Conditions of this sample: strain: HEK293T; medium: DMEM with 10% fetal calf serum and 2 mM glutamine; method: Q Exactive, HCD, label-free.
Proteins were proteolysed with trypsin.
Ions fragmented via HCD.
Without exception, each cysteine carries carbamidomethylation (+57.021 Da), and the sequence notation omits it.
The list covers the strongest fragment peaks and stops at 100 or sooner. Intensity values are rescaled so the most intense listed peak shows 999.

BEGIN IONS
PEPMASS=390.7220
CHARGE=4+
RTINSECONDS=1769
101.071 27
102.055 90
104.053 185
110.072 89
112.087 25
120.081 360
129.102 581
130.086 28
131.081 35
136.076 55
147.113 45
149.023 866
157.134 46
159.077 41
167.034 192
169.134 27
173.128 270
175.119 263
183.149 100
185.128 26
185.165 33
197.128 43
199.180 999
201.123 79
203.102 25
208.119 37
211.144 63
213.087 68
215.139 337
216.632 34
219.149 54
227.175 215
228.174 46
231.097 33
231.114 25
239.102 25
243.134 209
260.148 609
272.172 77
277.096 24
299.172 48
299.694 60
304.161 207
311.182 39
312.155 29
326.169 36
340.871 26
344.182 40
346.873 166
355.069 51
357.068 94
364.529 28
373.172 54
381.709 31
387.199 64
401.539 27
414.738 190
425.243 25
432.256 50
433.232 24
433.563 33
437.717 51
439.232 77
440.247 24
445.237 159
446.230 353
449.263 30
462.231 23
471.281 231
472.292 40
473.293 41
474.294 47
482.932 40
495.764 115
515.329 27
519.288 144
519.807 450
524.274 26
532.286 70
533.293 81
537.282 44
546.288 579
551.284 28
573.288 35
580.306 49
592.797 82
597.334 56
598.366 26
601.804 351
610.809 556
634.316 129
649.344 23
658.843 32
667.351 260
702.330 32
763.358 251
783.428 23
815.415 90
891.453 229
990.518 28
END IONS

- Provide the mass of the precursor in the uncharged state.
  Take the m/z, subtract 1.00728, multiply what remains by 4, and you get 1558.859 Da.

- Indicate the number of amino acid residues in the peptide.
  Length: 13 residues.

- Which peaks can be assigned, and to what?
  175.12 y1
304.16 y2
432.26 y3
216.63 y3++
519.29 y4
260.15 y4++
634.32 y5
763.36 y6
891.45 y7
446.23 y7++
990.52 y8
495.76 y8++
546.29 y9++
364.53 y9+++
610.81 y10++
667.35 y11++
445.24 y11+++
482.93 y12+++
227.18 b2
208.12 y3-NH3++
437.72 y7-NH3++
537.28 y9-H2O++
601.80 y10-H2O++
658.84 y11-NH3++
199.18 a2
173.13 int(TV-CO)
201.12 int(TV)
203.10 int(ET-CO)
213.09 int(ET-H2O)
215.14 int(LE-CO)
231.10 int(ET)
243.13 int(LE)
326.17 int(LET-H2O)
344.18 int(LET)
373.17 int(KED)
102.06 immonium E
112.09 immonium R-NH3

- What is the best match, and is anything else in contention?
  LILETVKEDSKER (99%)